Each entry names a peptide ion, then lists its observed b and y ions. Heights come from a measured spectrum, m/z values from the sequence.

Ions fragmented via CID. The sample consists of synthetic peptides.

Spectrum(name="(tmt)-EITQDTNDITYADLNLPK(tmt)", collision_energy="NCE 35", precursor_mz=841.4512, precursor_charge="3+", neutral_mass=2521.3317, msms=[(376.276,8,"y1+"),(472.297,5,"b2+"),(473.328,100,"y2+"),(573.345,5,"b3+"),(586.413,13,"y3+"),(700.456,18,"y4+"),(701.403,10,"b4+"),(813.540,5,"y5+"),(928.567,5,"y6+"),(999.604,3,"y7+"),(1146.548,5,"b8+"),(1259.632,13,"b9+"),(1360.679,5,"b10+")])

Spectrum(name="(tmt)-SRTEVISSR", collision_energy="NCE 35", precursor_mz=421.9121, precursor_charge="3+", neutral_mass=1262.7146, msms=[(131.579,4,"y2++"),(175.119,39,"y1+"),(231.637,6,"y4++"),(237.155,27,"b2++"),(262.151,7,"y2+"),(281.171,1,"y5++"),(287.679,10,"b3++"),(317.202,6,"b1+"),(345.693,4,"y6++"),(349.183,66,"y3+"),(352.200,100,"b4++"),(396.217,31,"y7++"),(401.735,52,"b5++"),(458.277,38,"b6++"),(462.267,90,"y4+"),(473.303,6,"b2+"),(474.267,4,"y8++"),(501.793,46,"b7++"),(545.309,85,"b8++"),(561.336,68,"y5+"),(574.351,3,"b3+"),(690.378,13,"y6+"),(703.394,1,"b4+"),(791.426,10,"y7+"),(802.462,3,"b5+"),(915.546,1,"b6+")])

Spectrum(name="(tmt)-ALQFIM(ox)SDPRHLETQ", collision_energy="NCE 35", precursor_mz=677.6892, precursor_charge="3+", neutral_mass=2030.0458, msms=[(248.124,18,"y2+"),(301.207,2,"b1+"),(377.167,2,"y3+"),(414.291,6,"b2+"),(440.735,45,"y7++"),(490.251,4,"y4+"),(541.765,4,"y9++"),(542.350,29,"b3+"),(615.283,10,"y10++"),(627.310,6,"y5+"),(689.418,47,"b4+"),(702.879,12,"b10++"),(771.408,41,"b11++"),(783.411,4,"y6+"),(802.502,27,"b5+"),(827.951,39,"b12++"),(880.464,37,"y7+"),(892.472,100,"b13++"),(942.996,37,"b14++"),(949.538,4,"b6+"),(995.490,2,"y8+"),(1082.522,8,"y9+"),(1151.597,69,"b8+"),(1229.558,6,"y10+")])

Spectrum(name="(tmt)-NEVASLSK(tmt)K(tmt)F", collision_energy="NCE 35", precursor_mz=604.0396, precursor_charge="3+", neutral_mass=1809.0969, msms=[(344.213,28,"b1+"),(440.805,16,"y3++"),(473.256,84,"b2+"),(484.321,40,"y4++"),(523.344,40,"y2+"),(540.863,24,"y5++"),(572.324,56,"b3+"),(584.379,52,"y6++"),(619.897,72,"y7++"),(643.361,24,"b4+"),(644.387,36,"b8++"),(669.431,100,"y8++"),(730.393,28,"b5+"),(733.953,68,"y9++"),(843.477,12,"b6+"),(880.602,4,"y3+"),(930.509,8,"b7+"),(967.634,20,"y4+"),(1080.718,8,"y5+"),(1167.750,4,"y6+"),(1238.787,8,"y7+")])

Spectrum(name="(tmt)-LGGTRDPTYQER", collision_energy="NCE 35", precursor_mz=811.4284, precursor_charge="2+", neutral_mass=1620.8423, msms=[(343.254,2,"b1+"),(400.276,1,"b2+"),(415.240,1,"b6++"),(558.345,1,"b4+"),(595.283,1,"y4+"),(640.305,1,"y11++"),(659.851,3,"b10++"),(696.331,2,"y5+"),(714.446,7,"b5+"),(724.373,9,"b11++"),(793.384,100,"y6+"),(829.473,75,"b6+"),(908.411,3,"y7+"),(1318.695,1,"b10+"),(1447.738,7,"b11+")])

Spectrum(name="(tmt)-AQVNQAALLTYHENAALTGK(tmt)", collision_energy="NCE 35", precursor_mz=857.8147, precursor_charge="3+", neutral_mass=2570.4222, msms=[(301.207,7,"b1+"),(376.276,9,"y1+"),(429.266,10,"b2+"),(433.297,31,"y2+"),(452.277,1,"y7++"),(528.334,8,"b3+"),(534.345,56,"y3+"),(585.327,16,"y9++"),(642.377,7,"b4+"),(647.429,60,"y4+"),(666.859,6,"y10++"),(717.383,17,"y11++"),(718.466,65,"y5+"),(770.436,42,"b5+"),(773.925,6,"y12++"),(789.503,35,"y6+"),(830.467,13,"y13++"),(834.949,79,"b13++"),(841.473,16,"b6+"),(891.970,62,"b14++"),(901.504,3,"y15++"),(903.546,61,"y7+"),(912.510,50,"b7+"),(927.489,96,"b15++"),(963.008,100,"b16++"),(965.533,3,"y16++"),(1019.550,33,"b17++"),(1022.555,5,"y17++"),(1025.594,29,"b8+"),(1032.589,57,"y8+"),(1070.073,15,"b18++"),(1072.089,4,"y18++"),(1098.584,8,"b19++"),(1136.118,3,"y19++"),(1138.678,26,"b9+"),(1169.648,42,"y9+"),(1239.726,20,"b10+"),(1332.711,10,"y10+"),(1402.789,10,"b11+"),(1433.759,8,"y11+"),(1539.848,2,"b12+"),(1546.843,2,"y12+")])

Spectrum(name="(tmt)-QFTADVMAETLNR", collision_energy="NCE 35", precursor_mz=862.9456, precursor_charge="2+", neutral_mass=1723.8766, msms=[(289.162,1,"y2+"),(352.190,1,"y6++"),(358.229,20,"b1+"),(402.246,1,"y3+"),(503.294,22,"y4+"),(505.297,15,"b2+"),(606.345,15,"b3+"),(632.336,3,"y5+"),(677.382,10,"b4+"),(703.373,9,"y6+"),(792.409,100,"b5+"),(834.414,14,"y7+"),(891.477,24,"b6+"),(933.482,89,"y8+"),(1022.518,20,"b7+"),(1048.509,15,"y9+"),(1093.555,13,"b8+"),(1119.546,17,"y10+"),(1220.594,24,"y11+"),(1222.598,25,"b9+"),(1323.645,7,"b10+"),(1367.662,33,"y12+"),(1436.729,1,"b11+"),(1550.772,8,"b12+")])

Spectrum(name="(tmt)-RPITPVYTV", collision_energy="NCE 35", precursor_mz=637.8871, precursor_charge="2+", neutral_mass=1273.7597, msms=[(219.134,6,"y2+"),(349.232,1,"b4++"),(382.197,3,"y3+"),(386.271,5,"b1+"),(397.758,2,"b5++"),(447.292,26,"b6++"),(528.824,66,"b7++"),(578.318,16,"y5+"),(579.348,100,"b8++"),(596.408,3,"b3+"),(679.366,8,"y6+"),(697.456,7,"b4+"),(889.503,2,"y8+"),(893.577,28,"b6+"),(1056.640,19,"b7+")])

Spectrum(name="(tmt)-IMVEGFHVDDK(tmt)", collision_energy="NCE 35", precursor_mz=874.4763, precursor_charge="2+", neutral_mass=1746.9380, msms=[(343.254,18,"b1+"),(376.276,52,"y1+"),(474.295,24,"b2+"),(491.303,34,"y2+"),(522.281,1,"b7++"),(523.777,1,"y7++"),(573.363,19,"b3+"),(588.298,3,"y8++"),(606.330,22,"y3+"),(629.329,1,"b9++"),(637.833,1,"y9++"),(686.842,6,"b10++"),(702.406,37,"b4+"),(703.353,15,"y10++"),(705.398,17,"y4+"),(759.427,18,"b5+"),(842.457,100,"y5+"),(906.496,24,"b6+"),(989.525,7,"y6+"),(1043.555,21,"b7+"),(1046.547,39,"y7+"),(1142.623,13,"b8+"),(1175.589,18,"y8+"),(1257.650,38,"b9+"),(1274.658,16,"y9+"),(1372.677,44,"b10+"),(1405.698,16,"y10+")])

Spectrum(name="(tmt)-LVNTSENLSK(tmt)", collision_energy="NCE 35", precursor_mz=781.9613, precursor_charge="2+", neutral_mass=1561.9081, msms=[(343.254,60,"b1+"),(376.276,34,"y1+"),(442.323,50,"b2+"),(463.308,45,"y2+"),(556.366,38,"b3+"),(576.392,26,"y3+"),(657.413,23,"b4+"),(690.435,49,"y4+"),(744.445,16,"b5+"),(819.477,21,"y5+"),(873.488,37,"b6+"),(906.509,51,"y6+"),(987.531,32,"b7+"),(1007.557,44,"y7+"),(1100.615,35,"b8+"),(1121.600,100,"y8+"),(1187.647,26,"b9+"),(1220.668,79,"y9+")])

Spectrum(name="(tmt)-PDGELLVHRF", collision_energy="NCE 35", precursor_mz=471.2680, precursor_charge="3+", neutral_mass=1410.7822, msms=[(230.127,16,"y3++"),(279.661,21,"y4++"),(322.187,14,"y2+"),(336.203,22,"y5++"),(392.745,22,"y6++"),(442.250,13,"b2+"),(457.266,8,"y7++"),(459.246,79,"y3+"),(485.777,6,"y8++"),(499.271,5,"b3+"),(545.808,10,"b8++"),(558.315,100,"y4+"),(623.859,3,"b9++"),(628.314,69,"b4+"),(671.399,32,"y5+"),(741.398,85,"b5+"),(784.483,3,"y6+"),(854.482,32,"b6+"),(953.551,6,"b7+")])

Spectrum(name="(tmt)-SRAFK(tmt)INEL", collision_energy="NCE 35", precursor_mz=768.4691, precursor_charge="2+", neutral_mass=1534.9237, msms=[(317.202,1,"b1+"),(473.303,6,"b2+"),(524.837,12,"b5++"),(544.340,2,"b3+"),(581.379,10,"b6++"),(610.372,3,"y8++"),(638.401,40,"b7++"),(691.409,14,"b4+"),(702.922,100,"b8++"),(845.529,3,"y5+"),(992.598,4,"y6+"),(1048.667,1,"b5+"),(1063.635,10,"y7+"),(1161.751,1,"b6+"),(1219.736,1,"y8+")])

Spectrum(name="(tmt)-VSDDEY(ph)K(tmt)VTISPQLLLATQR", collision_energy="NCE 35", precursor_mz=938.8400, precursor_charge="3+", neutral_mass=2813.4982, msms=[(303.178,1,"y2+"),(329.239,12,"b1+"),(404.225,6,"y3+"),(416.271,6,"b2+"),(471.790,1,"y8++"),(475.262,11,"y4+"),(520.317,4,"y9++"),(531.298,49,"b3+"),(563.833,1,"y10++"),(588.346,17,"y5+"),(620.375,2,"y11++"),(646.325,51,"b4+"),(688.331,24,"b7++"),(701.430,19,"y6+"),(720.433,4,"y13++"),(737.865,41,"b8++"),(775.367,17,"b5+"),(788.389,19,"b9++"),(814.515,16,"y7+"),(844.931,51,"b10++"),(888.447,43,"b11++"),(899.062,30,"y14++"),(942.573,2,"y8+"),(1001.003,13,"b13++"),(1018.397,8,"b6+"),(1020.576,20,"y15++"),(1039.626,100,"y9+"),(1057.545,25,"b14++"),(1085.098,20,"y16++"),(1114.087,18,"b15++"),(1126.658,96,"y10+"),(1142.611,79,"y17++"),(1170.629,17,"b16++"),(1200.125,12,"y18++"),(1206.147,8,"b17++"),(1239.742,33,"y11+"),(1243.641,35,"y19++"),(1256.671,4,"b18++"),(1320.701,26,"b19++"),(1340.790,43,"y12+"),(1375.655,1,"b7+"),(1439.858,9,"y13+"),(1474.723,4,"b8+"),(1575.771,1,"b9+"),(1688.855,3,"b10+")])